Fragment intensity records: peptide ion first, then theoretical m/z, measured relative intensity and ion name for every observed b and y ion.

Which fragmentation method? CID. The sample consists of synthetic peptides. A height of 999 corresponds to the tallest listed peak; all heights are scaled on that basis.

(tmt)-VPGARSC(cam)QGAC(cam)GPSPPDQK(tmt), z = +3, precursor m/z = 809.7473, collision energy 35
310.184 10 y3 2+
329.239 170 b1
358.711 10 y4 2+
376.276 60 y1
407.237 140 y5 2+
504.334 340 y2
543.290 10 b8 2+
607.319 30 b10 2+
619.361 40 y3
643.324 10 y10 2+
687.334 60 b11 2+
715.845 70 b12 2+
716.414 130 y4
764.372 40 b13 2+
797.483 10 b6
813.467 50 y5
815.879 20 y13 2+
856.414 10 b15 2+
859.395 40 y14 2+
900.499 30 y6
962.454 509 b17 2+
972.965 30 y16 2+
997.552 50 y7
1001.475 80 y17 2+
1026.483 40 b18 2+
1050.002 999 y18 2+
1054.573 40 y8
1213.631 30 b10
1214.604 20 y9
1373.661 10 b11
1430.683 10 b12
1614.768 20 b14

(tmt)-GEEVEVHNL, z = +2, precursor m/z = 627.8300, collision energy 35
246.145 20 y2
383.204 130 y3
416.234 20 b2
482.272 110 y4
505.261 350 b7 2+
545.277 50 b3
562.283 999 b8 2+
611.315 30 y5
644.345 40 b4
710.383 20 y6
773.388 360 b5
872.456 549 b6
1009.515 60 b7

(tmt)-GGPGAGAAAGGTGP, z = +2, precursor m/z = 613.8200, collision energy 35
173.092 48 y2
274.140 190 y3
331.161 143 y4
388.183 333 y5
459.220 285 y6
530.257 95 y7
569.324 476 b5
601.294 95 y8
658.315 48 y9
697.383 95 b7
768.420 428 b8
839.457 714 b9
896.479 333 b10
953.500 333 b11
1054.548 999 b12
1111.569 428 b13

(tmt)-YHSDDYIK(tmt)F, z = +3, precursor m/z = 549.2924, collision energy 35
309.166 61 b3 2+
366.679 242 b4 2+
424.193 817 b5 2+
505.724 817 b6 2+
523.344 999 y2
530.292 91 b2
558.792 61 y7 2+
562.267 242 b7 2+
636.428 303 y3
732.351 30 b4
799.492 91 y4
847.378 91 b5
914.518 61 y5
1010.442 91 b6

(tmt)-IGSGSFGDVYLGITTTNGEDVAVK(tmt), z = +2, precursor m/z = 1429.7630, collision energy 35
475.344 60 y2
487.308 60 b3
544.329 70 b4
546.381 150 y3
631.361 60 b5
645.450 260 y4
760.477 120 y5
767.420 20 y13 2+
778.430 40 b6
823.962 20 y14 2+
835.451 30 b7
889.519 50 y6
946.541 160 y7
950.478 999 b8
1041.052 50 y18 2+
1049.547 280 b9
1060.584 90 y8
1161.631 140 y9
1212.610 290 b10
1230.129 20 y22 2+
1258.640 10 y23 2+
1262.679 200 y10
1325.694 500 b11
1363.727 509 y11
1382.715 490 b12
1476.811 50 y12
1495.799 480 b13
1533.832 430 y13
1596.847 100 b14
1646.916 250 y14
1697.895 60 b15
1798.943 30 b16
1809.980 130 y15
1909.048 380 y16
1912.985 30 b17

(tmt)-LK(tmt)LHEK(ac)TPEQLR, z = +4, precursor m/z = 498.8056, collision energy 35
175.119 20 y1
288.203 20 y2
317.557 30 b4 3+
321.682 240 y5 2+
350.760 30 b2 2+
360.571 70 b5 3+
372.206 40 y6 2+
407.302 190 b3 2+
416.262 100 y3
417.273 659 b6 3+
450.955 440 b7 3+
457.259 10 y7 2+
475.831 999 b4 2+
483.306 70 b8 3+
521.780 50 y8 2+
526.320 70 b9 3+
540.352 230 b5 2+
545.304 70 y4
569.006 40 b10 3+
606.701 60 b11 3+
625.405 170 b6 2+
642.357 829 y5
675.929 130 b7 2+
700.512 10 b2
743.405 180 y6
853.006 20 b10 2+
913.510 30 y7

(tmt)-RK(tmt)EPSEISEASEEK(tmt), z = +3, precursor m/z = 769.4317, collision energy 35
372.268 272 b2 2+
376.276 515 y1
386.271 91 b1
436.790 908 b3 2+
485.316 61 b4 2+
504.756 30 y7 2+
505.318 605 y2
528.832 151 b5 2+
593.353 818 b6 2+
634.361 394 y3
649.895 394 b7 2+
669.335 30 y10 2+
693.411 333 b8 2+
717.862 515 y11 2+
721.393 787 y4
743.529 363 b2
757.933 999 b9 2+
792.430 696 y5
793.451 939 b10 2+
836.967 272 b11 2+
872.572 121 b3
901.488 848 b12 2+
921.473 212 y6
961.012 91 y13 2+
966.010 363 b13 2+
1008.505 394 y7
1056.657 30 b5
1121.589 363 y8
1185.699 91 b6
1250.631 30 y9
1298.783 30 b7
1385.815 61 b8
1434.716 363 y11

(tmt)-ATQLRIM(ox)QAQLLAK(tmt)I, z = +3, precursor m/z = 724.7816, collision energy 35
489.360 500 y2
560.397 999 y3
629.861 500 b9 2+
673.481 999 y4
687.423 999 y10 2+
693.890 999 b10 2+
750.432 500 b11 2+
806.974 500 b12 2+

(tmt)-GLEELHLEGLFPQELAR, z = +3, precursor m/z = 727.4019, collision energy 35
357.201 20 y6 2+
359.240 30 y3
400.276 10 b2
430.735 10 y7 2+
454.756 829 b6 2+
488.283 30 y4
511.298 549 b7 2+
529.318 80 b3
575.819 959 b8 2+
604.330 999 b9 2+
616.341 30 y5
636.851 30 y11 2+
658.361 559 b4
660.872 569 b10 2+
705.380 160 y12 2+
713.394 929 y6
734.406 150 b11 2+
761.922 360 y13 2+
771.445 639 b5
782.932 10 b12 2+
826.444 30 y14 2+
846.962 20 b13 2+
860.462 619 y7
908.504 120 b6
911.483 80 b14 2+
968.025 60 b15 2+
973.547 140 y8
1003.543 70 b16 2+
1021.588 10 b7
1030.568 559 y9
1159.611 440 y10
1272.695 200 y11
1320.736 10 b10
1467.804 20 b11

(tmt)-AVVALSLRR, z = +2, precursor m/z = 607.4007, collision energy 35
175.119 140 y1
301.207 130 b1
331.220 20 y2
400.276 120 b2
444.304 20 y3
457.301 20 y8 2+
499.344 300 b3
520.345 300 b8 2+
531.336 50 y4
570.381 140 b4
644.420 40 y5
683.465 120 b5
715.457 320 y6
770.497 90 b6
814.526 70 y7
883.581 50 b7
913.594 50 y8
1039.682 999 b8

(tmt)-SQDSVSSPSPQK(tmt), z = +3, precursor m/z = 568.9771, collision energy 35
252.671 22 y2 2+
301.197 999 y3 2+
344.713 45 y4 2+
376.276 202 y1
393.240 977 y5 2+
436.756 258 y6 2+
480.272 202 y7 2+
504.334 180 y2
529.806 56 y8 2+
560.288 135 b3
601.387 640 y3
630.835 45 y10 2+
647.320 56 b4
688.419 112 y4
694.865 22 y11 2+
746.388 292 b5
785.472 471 y5
833.420 225 b6
872.504 22 y6
920.452 932 b7
959.536 34 y7
1017.505 11 b8
1104.537 225 b9

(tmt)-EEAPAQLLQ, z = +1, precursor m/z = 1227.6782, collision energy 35
359.213 20 b1
488.255 140 b2
559.292 250 b3
656.345 30 b4
669.393 90 y6
727.382 100 b5
740.430 30 y7
855.441 410 b6
968.525 649 b7
1081.609 999 b8

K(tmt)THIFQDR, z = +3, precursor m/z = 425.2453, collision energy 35
175.119 310 y1
230.160 70 b2 2+
290.146 529 y2
298.690 999 b3 2+
339.682 90 y5 2+
355.232 460 b4 2+
408.212 629 y6 2+
418.204 130 y3
428.766 20 b5 2+
458.735 50 y7 2+
459.313 280 b2
492.795 110 b6 2+
550.309 979 b7 2+
565.273 759 y4
596.372 150 b3
678.357 410 y5
709.456 20 b4